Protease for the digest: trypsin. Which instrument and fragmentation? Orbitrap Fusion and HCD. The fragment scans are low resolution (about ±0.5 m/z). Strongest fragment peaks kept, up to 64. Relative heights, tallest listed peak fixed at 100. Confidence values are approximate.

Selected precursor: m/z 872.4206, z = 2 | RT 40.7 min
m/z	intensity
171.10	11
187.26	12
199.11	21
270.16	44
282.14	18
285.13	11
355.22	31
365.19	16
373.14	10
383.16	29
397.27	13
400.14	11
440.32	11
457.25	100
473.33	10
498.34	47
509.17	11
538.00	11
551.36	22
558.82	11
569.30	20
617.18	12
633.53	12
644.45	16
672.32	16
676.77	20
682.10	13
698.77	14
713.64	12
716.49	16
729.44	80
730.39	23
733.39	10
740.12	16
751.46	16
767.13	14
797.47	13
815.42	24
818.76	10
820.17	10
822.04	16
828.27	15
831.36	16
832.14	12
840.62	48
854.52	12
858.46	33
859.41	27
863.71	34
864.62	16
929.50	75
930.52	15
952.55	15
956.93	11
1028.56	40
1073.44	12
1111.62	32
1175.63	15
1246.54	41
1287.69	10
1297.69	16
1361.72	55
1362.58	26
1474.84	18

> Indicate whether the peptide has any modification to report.
Yes. The peptide carries the following: oxidation on M7.

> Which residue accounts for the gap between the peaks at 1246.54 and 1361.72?
Gap of 115.18 observed, consistent with residue mass 115.03 for aspartate (D).

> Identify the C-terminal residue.
That is arginine (R).

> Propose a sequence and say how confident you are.
TPAIDAM(ox)VAEGNTPANR [0.99]

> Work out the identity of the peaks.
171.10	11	a2+
187.26	12	n/a
199.11	21	b2+
270.16	44	b3+
282.14	18	n/a
285.13	11	n/a
355.22	31	a4+
365.19	16	b4-H2O+
373.14	10	n/a
383.16	29	b4+
397.27	13	n/a
400.14	11	n/a
440.32	11	y4-NH3+
457.25	100	y4+
473.33	10	n/a
498.34	47	b5+
509.17	11	n/a
538.00	11	n/a
551.36	22	b6-H2O+
558.82	11	n/a
569.30	20	b6+
617.18	12	n/a
633.53	12	n/a
644.45	16	n/a
672.32	16	y6+
676.77	20	n/a
682.10	13	n/a
698.77	14	n/a
713.64	12	n/a
716.49	16	b7+
729.44	80	y7+
730.39	23	y7+ isotope
733.39	10	n/a
740.12	16	n/a
751.46	16	n/a
767.13	14	n/a
797.47	13	b8-H2O+
815.42	24	b8+
818.76	10	n/a
820.17	10	n/a
822.04	16	y16++
828.27	15	n/a
831.36	16	n/a
832.14	12	n/a
840.62	48	n/a
854.52	12	n/a
858.46	33	y8+
859.41	27	n/a
863.71	34	precursor-H2O++
864.62	16	n/a
929.50	75	y9+
930.52	15	y9+ isotope
952.55	15	n/a
956.93	11	n/a
1028.56	40	y10+
1073.44	12	n/a
1111.62	32	n/a
1175.63	15	y11+
1246.54	41	y12+
1287.69	10	b13+
1297.69	16	n/a
1361.72	55	y13+
1362.58	26	y13+ isotope
1474.84	18	y14+

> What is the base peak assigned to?
m/z 457.25, ion y4+, the last 4 residues (PANR), charge 1+.

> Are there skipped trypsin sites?
No, none.

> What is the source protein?
Isobutyryl-CoA dehydrogenase (ibd2, Q8RM51), residues 138 to 154 (other genes whose proteins hold it: 2).

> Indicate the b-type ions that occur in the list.
b2, b3, b4, b5, b6, b7, b8 and b13.